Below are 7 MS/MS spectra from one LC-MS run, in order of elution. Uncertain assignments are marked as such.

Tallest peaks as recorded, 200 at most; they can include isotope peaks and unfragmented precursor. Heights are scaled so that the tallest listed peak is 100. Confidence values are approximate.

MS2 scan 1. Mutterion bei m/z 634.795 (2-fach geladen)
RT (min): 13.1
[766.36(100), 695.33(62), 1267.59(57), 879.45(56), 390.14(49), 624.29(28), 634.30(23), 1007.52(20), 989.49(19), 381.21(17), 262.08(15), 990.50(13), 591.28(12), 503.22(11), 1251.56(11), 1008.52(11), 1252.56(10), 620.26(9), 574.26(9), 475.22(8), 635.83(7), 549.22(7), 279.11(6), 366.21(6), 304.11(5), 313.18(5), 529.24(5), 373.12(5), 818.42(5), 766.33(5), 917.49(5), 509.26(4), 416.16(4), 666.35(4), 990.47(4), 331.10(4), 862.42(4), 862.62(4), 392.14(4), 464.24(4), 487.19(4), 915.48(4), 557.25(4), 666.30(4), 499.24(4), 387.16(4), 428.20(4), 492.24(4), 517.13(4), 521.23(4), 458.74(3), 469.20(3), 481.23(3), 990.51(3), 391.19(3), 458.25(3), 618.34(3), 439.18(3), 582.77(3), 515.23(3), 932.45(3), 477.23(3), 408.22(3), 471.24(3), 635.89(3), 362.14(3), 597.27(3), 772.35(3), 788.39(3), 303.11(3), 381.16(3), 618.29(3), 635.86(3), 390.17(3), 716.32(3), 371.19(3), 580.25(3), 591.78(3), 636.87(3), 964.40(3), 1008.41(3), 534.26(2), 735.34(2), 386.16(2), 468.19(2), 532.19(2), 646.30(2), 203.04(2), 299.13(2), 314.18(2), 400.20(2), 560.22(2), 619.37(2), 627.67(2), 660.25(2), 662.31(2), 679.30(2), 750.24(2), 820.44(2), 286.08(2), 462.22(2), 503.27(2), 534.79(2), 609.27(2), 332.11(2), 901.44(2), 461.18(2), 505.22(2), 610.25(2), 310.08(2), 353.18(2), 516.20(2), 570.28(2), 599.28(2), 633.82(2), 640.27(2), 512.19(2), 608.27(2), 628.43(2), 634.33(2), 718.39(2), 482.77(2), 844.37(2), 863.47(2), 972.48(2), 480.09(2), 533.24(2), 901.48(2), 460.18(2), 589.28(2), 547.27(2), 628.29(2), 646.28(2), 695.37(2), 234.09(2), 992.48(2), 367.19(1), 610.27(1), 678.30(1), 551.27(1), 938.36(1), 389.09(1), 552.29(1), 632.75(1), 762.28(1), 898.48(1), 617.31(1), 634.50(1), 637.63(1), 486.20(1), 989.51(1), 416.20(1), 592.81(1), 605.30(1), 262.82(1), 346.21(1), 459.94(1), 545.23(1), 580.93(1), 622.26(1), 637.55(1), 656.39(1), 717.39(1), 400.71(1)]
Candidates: {"(carb)-SMQIAADQYAK": 0.75}
Fragment annotation:
* 234.09 = a2
* 262.08 = b2
* 362.14 = a3
* 371.19 = IAAD internal
* 373.12 = b3-NH3
* 381.21 = y3
* 386.16 = AADQ internal
* 390.14 = b3
* 486.20 = b4-NH3
* 492.24 = y4-NH3
* 503.22 = b4
* 509.26 = y4
* 574.26 = b5
* 624.29 = y5
* 678.30 = y6-NH3
* 695.33 = y6
* 766.36 = y7
* 862.42 = y8-NH3
* 879.45 = y8
* 989.49 = y9-H2O
* 990.47 = y9-NH3
* 990.50 = y9-H2O M+1
* 1007.52 = y9

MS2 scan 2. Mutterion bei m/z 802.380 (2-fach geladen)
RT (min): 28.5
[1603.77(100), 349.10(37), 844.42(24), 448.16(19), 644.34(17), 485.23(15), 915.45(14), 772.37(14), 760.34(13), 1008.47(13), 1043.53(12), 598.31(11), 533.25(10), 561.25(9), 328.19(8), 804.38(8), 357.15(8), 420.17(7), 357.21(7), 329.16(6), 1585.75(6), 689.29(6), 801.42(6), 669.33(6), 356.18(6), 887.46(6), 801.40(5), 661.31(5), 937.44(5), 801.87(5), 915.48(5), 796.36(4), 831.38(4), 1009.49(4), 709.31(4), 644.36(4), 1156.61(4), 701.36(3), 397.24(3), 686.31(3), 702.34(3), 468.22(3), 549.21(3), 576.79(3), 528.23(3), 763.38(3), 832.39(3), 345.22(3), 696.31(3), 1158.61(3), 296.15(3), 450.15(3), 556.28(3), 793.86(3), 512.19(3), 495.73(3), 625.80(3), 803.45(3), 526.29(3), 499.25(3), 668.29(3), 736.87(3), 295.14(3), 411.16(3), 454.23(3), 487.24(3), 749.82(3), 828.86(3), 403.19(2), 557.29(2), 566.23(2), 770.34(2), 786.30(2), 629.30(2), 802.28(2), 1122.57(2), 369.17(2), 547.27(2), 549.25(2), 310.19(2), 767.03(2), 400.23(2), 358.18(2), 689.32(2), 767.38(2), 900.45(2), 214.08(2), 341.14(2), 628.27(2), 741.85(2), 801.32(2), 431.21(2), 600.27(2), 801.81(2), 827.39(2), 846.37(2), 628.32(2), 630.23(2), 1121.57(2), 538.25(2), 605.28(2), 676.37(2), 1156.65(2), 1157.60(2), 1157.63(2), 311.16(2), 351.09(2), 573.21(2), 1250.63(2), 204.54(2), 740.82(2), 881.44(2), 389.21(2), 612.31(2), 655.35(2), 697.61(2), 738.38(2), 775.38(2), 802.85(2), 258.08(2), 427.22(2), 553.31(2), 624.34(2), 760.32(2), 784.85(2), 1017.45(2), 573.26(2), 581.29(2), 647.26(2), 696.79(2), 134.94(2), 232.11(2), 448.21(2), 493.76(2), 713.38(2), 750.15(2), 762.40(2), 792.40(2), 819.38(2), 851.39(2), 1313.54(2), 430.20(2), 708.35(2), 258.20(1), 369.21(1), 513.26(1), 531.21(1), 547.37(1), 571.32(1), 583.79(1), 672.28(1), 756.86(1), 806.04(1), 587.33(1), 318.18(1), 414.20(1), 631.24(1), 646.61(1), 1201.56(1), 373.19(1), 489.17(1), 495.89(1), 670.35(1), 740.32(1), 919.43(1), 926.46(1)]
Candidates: {"MGC(cam)VIQAAQ(deam)GQNVAR": 0.95}
PTMs: carbamidomethylation on C3 and deamidation on Q9
Fragment annotation:
* 328.19 = y3-NH3
* 345.22 = y3
* 349.10 = b3
* 373.19 = C(cam)VI internal
* 414.20 = y8-NH3^2+
* 420.17 = a4
* 448.16 = b4
* 533.25 = a5
* 561.25 = b5
* 587.33 = y5
* 644.34 = y6
* 661.31 = a6
* 672.28 = b6-NH3
* 689.32 = b6
* 708.35 = y13^2+
* 736.87 = y14^2+
* 760.34 = b7
* 793.86 = precursor-NH3^2+
* 827.39 = y8-NH3
* 831.38 = b8
* 832.39 = b8 M+1
* 844.42 = y8
* 915.45 = y9
* 1017.45 = b10
* 1043.53 = y10
* 1156.61 = y11

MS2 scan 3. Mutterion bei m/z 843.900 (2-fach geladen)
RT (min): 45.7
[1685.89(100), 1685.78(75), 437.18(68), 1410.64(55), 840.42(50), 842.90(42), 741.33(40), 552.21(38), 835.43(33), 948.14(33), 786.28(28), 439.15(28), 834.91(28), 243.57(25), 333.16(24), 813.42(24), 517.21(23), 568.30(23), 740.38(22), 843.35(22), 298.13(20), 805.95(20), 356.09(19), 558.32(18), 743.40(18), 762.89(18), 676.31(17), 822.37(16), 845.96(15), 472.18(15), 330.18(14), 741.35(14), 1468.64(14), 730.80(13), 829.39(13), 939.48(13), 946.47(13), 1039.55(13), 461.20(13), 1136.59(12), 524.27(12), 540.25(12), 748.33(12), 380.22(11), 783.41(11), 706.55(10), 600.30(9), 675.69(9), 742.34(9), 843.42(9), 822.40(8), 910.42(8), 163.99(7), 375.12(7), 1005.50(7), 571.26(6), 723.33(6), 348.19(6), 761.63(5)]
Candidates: {"YLC(cam)DPVVVTTDNYK": 0.80}
Fragment annotation:
* 437.18 = b3
* 472.18 = C(cam)DPV internal
* 552.21 = b4
* 568.30 = y10^2+
* 723.33 = y6-H2O
* 741.33 = y6
* 742.34 = y6 M+1
* 748.33 = b6
* 822.40 = y7-H2O
* 829.39 = b7-H2O
* 834.91 = precursor-H2O^2+
* 840.42 = y7
* 939.48 = y8
* 946.47 = b8
* 1410.64 = y12

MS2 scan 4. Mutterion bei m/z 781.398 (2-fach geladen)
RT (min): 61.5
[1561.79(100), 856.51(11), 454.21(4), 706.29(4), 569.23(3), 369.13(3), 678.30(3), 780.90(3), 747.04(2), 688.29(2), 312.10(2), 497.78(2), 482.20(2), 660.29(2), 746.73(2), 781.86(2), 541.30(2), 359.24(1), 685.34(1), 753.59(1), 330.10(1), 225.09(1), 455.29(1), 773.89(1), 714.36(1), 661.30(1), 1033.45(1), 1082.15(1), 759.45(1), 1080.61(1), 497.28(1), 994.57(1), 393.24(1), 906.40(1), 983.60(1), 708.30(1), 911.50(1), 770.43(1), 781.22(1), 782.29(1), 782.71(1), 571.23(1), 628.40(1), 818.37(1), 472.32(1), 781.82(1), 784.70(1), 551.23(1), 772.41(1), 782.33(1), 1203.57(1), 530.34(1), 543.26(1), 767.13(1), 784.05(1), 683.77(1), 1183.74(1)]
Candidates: {"C(pyrocam)PAGISHPMVGLLAR": 0.70}
Fragment annotation:
* 312.10 = b3
* 359.24 = y3
* 369.13 = b4
* 454.21 = a5
* 455.29 = y4-NH3
* 472.32 = y4
* 482.20 = b5
* 497.28 = y9^2+
* 551.23 = b6-H2O
* 569.23 = b6
* 628.40 = y6
* 678.30 = a7
* 685.34 = b14-H2O^2+
* 688.29 = b7-H2O
* 706.29 = b7
* 759.45 = y7
* 856.51 = y8
* 1033.45 = b10
* 1080.61 = y10
* 1203.57 = b12
* 1561.79 = precursor

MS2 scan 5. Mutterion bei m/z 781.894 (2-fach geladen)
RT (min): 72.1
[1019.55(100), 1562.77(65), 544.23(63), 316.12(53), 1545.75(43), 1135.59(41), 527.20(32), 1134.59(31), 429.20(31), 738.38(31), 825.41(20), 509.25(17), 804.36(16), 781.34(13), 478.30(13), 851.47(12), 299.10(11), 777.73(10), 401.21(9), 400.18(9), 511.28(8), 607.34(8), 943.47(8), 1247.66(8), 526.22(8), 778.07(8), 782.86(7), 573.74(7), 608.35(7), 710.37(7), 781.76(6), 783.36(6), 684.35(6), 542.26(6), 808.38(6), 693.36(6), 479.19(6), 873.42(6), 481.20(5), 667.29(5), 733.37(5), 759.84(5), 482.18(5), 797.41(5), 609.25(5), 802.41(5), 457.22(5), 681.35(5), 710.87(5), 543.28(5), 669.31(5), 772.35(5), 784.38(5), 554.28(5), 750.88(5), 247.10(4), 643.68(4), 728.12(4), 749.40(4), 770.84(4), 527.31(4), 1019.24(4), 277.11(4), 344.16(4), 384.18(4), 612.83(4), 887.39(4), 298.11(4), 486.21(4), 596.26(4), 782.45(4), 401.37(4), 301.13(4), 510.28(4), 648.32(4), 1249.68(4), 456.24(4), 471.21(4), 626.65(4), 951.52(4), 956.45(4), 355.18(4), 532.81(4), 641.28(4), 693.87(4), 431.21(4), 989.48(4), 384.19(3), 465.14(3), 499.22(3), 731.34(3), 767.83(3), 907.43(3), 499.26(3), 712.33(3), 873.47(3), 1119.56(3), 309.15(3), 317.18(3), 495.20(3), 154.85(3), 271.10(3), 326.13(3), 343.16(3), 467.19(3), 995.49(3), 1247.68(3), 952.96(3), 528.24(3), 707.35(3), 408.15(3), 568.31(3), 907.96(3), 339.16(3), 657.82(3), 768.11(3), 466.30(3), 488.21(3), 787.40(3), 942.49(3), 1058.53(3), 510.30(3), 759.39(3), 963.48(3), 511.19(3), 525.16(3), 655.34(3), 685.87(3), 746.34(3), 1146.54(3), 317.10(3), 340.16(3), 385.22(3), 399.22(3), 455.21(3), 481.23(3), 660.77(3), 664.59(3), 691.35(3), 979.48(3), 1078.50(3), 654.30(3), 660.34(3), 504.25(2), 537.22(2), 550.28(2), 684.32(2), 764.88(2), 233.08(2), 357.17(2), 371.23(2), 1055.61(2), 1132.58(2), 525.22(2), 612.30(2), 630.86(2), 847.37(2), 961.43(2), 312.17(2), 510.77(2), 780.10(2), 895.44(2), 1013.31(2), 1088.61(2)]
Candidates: {"(cam)-SGNIDPAIMEFIAK": 0.65}
Fragment annotation:
* 298.11 = b3-H2O
* 299.10 = b3-NH3
* 316.12 = b3
* 343.16 = NID internal
* 400.18 = GNID internal
* 401.21 = a4
* 408.15 = MEF internal
* 429.20 = b4
* 478.30 = y4
* 510.28 = y9^2+
* 526.22 = b5-H2O
* 527.20 = b5-NH3
* 542.26 = PAIME internal
* 544.23 = b5
* 607.34 = y5
* 608.35 = y5 M+1
* 641.28 = b6
* 681.35 = y12^2+
* 684.32 = a7
* 712.33 = b7
* 738.38 = y6
* 797.41 = a8
* 808.38 = b8-NH3
* 825.41 = b8
* 851.47 = y7
* 956.45 = b9
* 1019.55 = y9
* 1134.59 = y10
* 1135.59 = y10 M+1
* 1247.68 = y11
* 1562.77 = precursor

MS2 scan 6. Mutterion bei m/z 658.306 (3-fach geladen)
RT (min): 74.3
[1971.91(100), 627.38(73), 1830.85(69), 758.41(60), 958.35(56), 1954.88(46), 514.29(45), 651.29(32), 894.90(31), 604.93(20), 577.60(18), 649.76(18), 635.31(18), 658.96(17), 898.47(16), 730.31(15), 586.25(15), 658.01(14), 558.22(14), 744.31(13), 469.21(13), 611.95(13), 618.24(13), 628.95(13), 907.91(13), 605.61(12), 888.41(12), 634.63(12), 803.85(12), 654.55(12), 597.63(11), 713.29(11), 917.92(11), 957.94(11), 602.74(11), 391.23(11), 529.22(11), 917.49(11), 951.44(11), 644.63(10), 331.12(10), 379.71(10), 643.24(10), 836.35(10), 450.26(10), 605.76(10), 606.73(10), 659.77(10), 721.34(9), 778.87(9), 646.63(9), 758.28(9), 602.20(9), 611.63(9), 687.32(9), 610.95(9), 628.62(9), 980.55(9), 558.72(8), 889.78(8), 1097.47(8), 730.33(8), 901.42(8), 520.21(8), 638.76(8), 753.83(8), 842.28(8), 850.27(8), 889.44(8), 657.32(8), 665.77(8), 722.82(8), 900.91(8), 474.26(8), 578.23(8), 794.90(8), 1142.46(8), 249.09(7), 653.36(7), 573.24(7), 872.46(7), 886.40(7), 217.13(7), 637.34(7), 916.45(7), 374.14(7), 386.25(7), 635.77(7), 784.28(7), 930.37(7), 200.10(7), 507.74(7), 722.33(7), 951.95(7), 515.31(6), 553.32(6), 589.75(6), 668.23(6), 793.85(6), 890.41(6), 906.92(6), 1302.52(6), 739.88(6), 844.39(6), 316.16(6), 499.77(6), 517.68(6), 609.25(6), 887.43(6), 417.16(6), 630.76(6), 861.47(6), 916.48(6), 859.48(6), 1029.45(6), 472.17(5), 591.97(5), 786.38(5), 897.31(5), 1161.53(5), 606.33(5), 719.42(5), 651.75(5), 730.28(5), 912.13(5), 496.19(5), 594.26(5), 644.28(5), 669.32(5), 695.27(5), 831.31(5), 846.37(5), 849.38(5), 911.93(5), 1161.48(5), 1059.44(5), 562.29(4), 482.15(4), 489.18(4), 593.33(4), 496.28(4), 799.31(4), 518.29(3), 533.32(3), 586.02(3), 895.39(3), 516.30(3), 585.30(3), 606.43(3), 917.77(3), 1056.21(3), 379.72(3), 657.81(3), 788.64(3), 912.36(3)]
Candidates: {"AAGSDLEYEVGTMIEIPR, carrying a sodium ion in place of a proton (+21.982 Da) at an undetermined site": 0.40}
Fragment annotation:
* 200.10 = b3
* 331.12 = AGSD internal
* 379.71 = y6^2+
* 496.28 = y4-H2O
* 499.77 = y9-NH3^2+
* 514.29 = y4
* 610.95 = y16^3+
* 627.38 = y5
* 634.63 = y17^3+
* 644.28 = b7
* 721.34 = y12-NH3^2+
* 758.41 = y6
* 786.38 = y13^2+
* 898.47 = y8-H2O
* 906.92 = y16-H2O^2+
* 916.48 = y8
* 930.37 = a9
* 951.44 = y17^2+
* 958.35 = b9
* 1830.85 = y16

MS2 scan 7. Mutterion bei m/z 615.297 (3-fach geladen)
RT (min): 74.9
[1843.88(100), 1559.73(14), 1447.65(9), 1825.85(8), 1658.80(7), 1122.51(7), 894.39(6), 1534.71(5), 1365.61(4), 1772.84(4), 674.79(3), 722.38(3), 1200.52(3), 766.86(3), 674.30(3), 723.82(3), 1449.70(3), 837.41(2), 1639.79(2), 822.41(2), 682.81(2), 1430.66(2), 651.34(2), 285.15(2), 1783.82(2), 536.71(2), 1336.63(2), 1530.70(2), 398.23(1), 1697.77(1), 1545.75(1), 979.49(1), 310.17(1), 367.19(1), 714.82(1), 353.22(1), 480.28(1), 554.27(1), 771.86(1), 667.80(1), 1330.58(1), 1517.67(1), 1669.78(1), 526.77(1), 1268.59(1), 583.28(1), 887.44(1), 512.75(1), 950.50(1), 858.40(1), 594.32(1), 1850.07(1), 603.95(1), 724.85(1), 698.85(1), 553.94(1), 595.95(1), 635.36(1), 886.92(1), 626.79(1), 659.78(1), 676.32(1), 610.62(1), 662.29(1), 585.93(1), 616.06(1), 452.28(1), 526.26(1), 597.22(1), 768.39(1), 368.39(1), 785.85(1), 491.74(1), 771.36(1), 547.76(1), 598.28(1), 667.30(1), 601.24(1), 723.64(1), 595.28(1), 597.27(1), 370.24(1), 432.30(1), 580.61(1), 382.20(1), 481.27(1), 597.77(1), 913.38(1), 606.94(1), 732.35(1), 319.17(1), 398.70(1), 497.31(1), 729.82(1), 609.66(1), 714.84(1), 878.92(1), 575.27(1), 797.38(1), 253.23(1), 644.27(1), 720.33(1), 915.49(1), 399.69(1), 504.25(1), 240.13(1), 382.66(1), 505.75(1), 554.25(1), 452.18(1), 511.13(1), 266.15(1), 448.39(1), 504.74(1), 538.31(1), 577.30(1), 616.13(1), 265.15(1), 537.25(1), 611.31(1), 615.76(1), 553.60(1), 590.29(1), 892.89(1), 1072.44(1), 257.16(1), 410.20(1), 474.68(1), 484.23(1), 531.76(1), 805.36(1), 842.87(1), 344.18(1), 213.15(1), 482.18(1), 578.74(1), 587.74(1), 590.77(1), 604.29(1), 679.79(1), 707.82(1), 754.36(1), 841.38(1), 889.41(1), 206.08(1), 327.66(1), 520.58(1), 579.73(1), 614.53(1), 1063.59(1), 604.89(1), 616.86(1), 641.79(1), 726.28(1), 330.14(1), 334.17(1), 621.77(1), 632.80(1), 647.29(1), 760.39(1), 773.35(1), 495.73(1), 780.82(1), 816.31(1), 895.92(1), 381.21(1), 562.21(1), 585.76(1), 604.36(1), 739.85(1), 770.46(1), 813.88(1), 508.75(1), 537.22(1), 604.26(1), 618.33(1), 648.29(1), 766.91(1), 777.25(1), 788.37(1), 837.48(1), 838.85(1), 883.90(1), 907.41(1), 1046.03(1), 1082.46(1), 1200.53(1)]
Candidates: {"ANVLVFPDLDAGNIGYK, carrying a calcium ion in place of two protons (+37.947 Da) at an undetermined site": 0.90}
Fragment annotation:
* 257.16 = a3
* 285.15 = b3
* 310.17 = y2
* 381.21 = b4-NH3
* 410.20 = y8-H2O^2+
* 480.28 = y4
* 520.58 = y14^3+
* 553.60 = y15^3+
* 577.30 = y5-NH3
* 594.32 = y5
* 651.34 = y6
* 674.30 = y12^2+
* 674.79 = y12^2+ M+1
* 714.82 = y13-H2O^2+
* 722.38 = y7
* 723.82 = y13^2+
* 771.36 = y14-H2O^2+
* 771.86 = y14-NH3^2+
* 837.41 = y8
* 886.92 = y16^2+
* 894.39 = b8
* 950.50 = y9
* 1122.51 = b10
* 1200.52 = y11
* 1534.71 = b15
* 1559.73 = y14
* 1658.80 = y15
* 1669.78 = a16
* 1697.77 = b16
* 1772.84 = y16
* 1843.88 = precursor

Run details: Digest: trypsin.